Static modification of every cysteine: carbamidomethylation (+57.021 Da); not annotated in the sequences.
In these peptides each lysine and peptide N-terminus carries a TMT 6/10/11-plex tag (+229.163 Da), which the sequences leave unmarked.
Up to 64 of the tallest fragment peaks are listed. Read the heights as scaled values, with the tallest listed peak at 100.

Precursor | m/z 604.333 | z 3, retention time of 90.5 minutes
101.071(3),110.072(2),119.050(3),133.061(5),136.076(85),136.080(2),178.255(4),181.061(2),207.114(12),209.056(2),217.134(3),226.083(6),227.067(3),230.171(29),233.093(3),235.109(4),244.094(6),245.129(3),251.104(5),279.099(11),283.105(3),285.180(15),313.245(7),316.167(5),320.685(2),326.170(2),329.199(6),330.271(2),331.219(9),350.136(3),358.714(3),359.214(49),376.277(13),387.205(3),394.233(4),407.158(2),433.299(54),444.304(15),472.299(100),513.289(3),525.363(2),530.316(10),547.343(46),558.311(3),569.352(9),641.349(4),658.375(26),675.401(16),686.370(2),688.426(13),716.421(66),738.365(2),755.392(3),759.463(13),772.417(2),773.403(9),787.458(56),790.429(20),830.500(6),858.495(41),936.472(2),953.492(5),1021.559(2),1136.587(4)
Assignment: EIPFAAYDQNGK
Estimated probability: 0.99
Runners-up: none found
Formula: C77[13C]8H129N17[15N]2O24
Theoretical neutral mass: 1809.9667 Da
Intensity explained: 89%
Bond coverage: 11 of 11
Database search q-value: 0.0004
Protein: Putative cell wall binding repeat 2-containing protein (Dhaf_4483, B8FWI6)
Position in protein: 645-656
Observed mass: 1809.977 Da
Order not shown by the fragments: none
Identified fragments: imm(Q) 101.071, imm(Y) 136.076, int. AY-CO 207.114, int. PF-CO 217.134, whole tag 230.171, int. AY 235.109, int. DQ 244.094, int. PF 245.129, int. YD-CO 251.104, int. YD 279.099, int. PFA 316.167, a(1) 331.219, int. AYD 350.136, b(1) 359.214, y(1) 376.277, y(5)-NH3²⁺ 387.205, int. YDQ 407.158, y(2) 433.299, a(2) 444.304, b(2) 472.299, y(3)-NH3 530.316, y(3) 547.343, b(3) 569.352, y(4)-NH3 658.375, y(4) 675.401, a(4) 688.426, b(4) 716.421, a(5) 759.463, y(5)-H2O 772.417, y(5)-NH3 773.403, b(5) 787.458, y(5) 790.429, a(6) 830.500, b(6) 858.495, y(6)-NH3 936.472, y(6) 953.492, b(7) 1021.559, b(8) 1136.587

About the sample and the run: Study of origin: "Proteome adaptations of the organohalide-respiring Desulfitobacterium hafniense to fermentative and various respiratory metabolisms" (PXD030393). The sample was taken from Desulfitobacterium hafniense DCB-2. Experimental condition: strain: DCB-2; material: cells; extract: OFF-Gel peptide fraction; fraction: 04. For digestion, trypsin was used. Acquisition: HCD on Orbitrap Fusion Lumos.